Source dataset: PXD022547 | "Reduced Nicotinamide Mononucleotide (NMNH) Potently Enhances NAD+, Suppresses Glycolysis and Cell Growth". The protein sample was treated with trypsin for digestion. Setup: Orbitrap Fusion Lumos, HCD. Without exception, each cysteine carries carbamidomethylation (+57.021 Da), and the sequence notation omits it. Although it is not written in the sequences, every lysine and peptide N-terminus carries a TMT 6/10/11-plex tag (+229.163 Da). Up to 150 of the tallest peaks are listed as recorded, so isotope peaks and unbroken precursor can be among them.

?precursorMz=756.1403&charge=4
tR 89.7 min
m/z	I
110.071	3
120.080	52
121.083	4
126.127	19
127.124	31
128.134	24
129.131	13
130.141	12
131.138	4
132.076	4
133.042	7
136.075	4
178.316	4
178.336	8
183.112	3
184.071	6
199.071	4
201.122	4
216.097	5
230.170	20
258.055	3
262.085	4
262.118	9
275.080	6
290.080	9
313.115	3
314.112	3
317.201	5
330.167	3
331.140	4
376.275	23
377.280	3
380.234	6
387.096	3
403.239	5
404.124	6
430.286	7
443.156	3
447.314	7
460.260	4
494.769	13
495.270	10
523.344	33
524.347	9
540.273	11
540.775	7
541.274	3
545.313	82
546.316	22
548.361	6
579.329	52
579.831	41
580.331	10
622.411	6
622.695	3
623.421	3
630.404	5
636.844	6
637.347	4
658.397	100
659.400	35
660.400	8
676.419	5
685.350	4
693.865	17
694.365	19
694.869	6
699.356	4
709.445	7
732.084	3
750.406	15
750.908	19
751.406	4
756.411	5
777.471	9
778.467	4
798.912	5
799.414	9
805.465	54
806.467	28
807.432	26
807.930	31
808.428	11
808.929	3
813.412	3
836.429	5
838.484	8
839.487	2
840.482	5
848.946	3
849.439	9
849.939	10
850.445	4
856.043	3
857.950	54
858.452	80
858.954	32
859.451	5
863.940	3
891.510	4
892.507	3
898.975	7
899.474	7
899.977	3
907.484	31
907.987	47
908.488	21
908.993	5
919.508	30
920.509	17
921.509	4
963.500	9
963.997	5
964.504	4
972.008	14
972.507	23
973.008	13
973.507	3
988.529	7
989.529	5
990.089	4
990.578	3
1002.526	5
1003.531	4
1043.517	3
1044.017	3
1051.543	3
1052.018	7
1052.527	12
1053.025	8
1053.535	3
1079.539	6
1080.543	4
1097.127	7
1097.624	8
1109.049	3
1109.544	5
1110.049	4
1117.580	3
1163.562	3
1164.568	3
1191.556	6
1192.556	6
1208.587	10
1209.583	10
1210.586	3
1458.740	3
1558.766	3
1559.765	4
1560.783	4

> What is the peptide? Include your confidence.
SLDLFNCEVTNLNDYRESVFK
Est. probability: 0.99
Also possible: none

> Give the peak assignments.
376.275 is y1 | 523.344 is y2 | 622.411 is y3 | 709.445 is y4 | 838.484 is y5 | 579.329 is y7^2 | 636.844 is y8^2 | 693.865 is y9^2 | 750.406 is y10^2 | 807.432 is y11^2 | 857.950 is y12^2 | 907.484 is y13^2 | 972.008 is y14^2 | 1052.018 is y15^2 | 1109.049 is y16^2 | 317.201 is b1 | 430.286 is b2 | 545.313 is b3 | 658.397 is b4 | 805.465 is b5 | 919.508 is b6 | 1079.539 is b7 | 1208.587 is b8 | 685.350 is y9-NH3^2 | 798.912 is y11-NH3^2 | 848.946 is y12-H2O^2 | 849.439 is y12-NH3^2 | 898.975 is y13-NH3^2 | 963.500 is y14-NH3^2 | 1043.517 is y15-NH3^2 | 1191.556 is b8-NH3 | 630.404 is a4 | 777.471 is a5 | 891.510 is a6 | 1051.543 is a7 | 183.112 is VT-H2O internal | 201.122 is VT internal | 216.097 is TN internal | 262.085 is CE-CO internal | 262.118 is FN internal | 275.080 is NC internal | 290.080 is CE internal | 330.167 is EVT internal | 404.124 is NCE internal | 120.080 is imm(F) | 133.042 is imm(C(cam)) | 136.075 is imm(Y) | 230.170 is whole tag | 126.127 is tag reporter | 127.124 is tag reporter | 128.134 is tag reporter | 129.131 is tag reporter | 130.141 is tag reporter | 131.138 is tag reporter | 121.083 is imm(F) M+1 | 377.280 is y1 M+1 | 524.347 is y2 M+1 | 546.316 is b3 M+1 | 579.831 is y7^2 M+1 | 580.331 is y7^2 M+2 | 637.347 is y8^2 M+1 | 659.400 is b4 M+1 | 660.400 is b4 M+2 | 694.365 is y9^2 M+1 | 694.869 is y9^2 M+2 | 750.908 is y10^2 M+1 | 751.406 is y10^2 M+2 | 778.467 is a5 M+1 | 799.414 is y11-NH3^2 M+1 | 806.467 is b5 M+1 | 807.930 is y11^2 M+1 | 808.428 is y11^2 M+2 | 808.929 is y11^2 M+3 | 839.487 is y5 M+1 | 849.939 is y12-NH3^2 M+1 | 850.445 is y12-NH3^2 M+2 | 858.452 is y12^2 M+1 | 858.954 is y12^2 M+2 | 859.451 is y12^2 M+3 | 892.507 is a6 M+1 | 899.474 is y13-NH3^2 M+1 | 899.977 is y13-NH3^2 M+2 | 907.987 is y13^2 M+1 | 908.488 is y13^2 M+2 | 908.993 is y13^2 M+3 | 920.509 is b6 M+1 | 921.509 is b6 M+2 | 963.997 is y14-NH3^2 M+1 | 964.504 is y14-NH3^2 M+2 | 972.507 is y14^2 M+1 | 973.008 is y14^2 M+2 | 973.507 is y14^2 M+3 | 1044.017 is y15-NH3^2 M+1 | 1052.527 is y15^2 M+1 | 1053.025 is y15^2 M+2 | 1053.535 is y15^2 M+3 | 1080.543 is b7 M+1 | 1109.544 is y16^2 M+1 | 1110.049 is y16^2 M+2 | 1192.556 is b8-NH3 M+1 | 1209.583 is b8 M+1 | 1210.586 is b8 M+2

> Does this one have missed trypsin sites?
Yes, 1: after R16.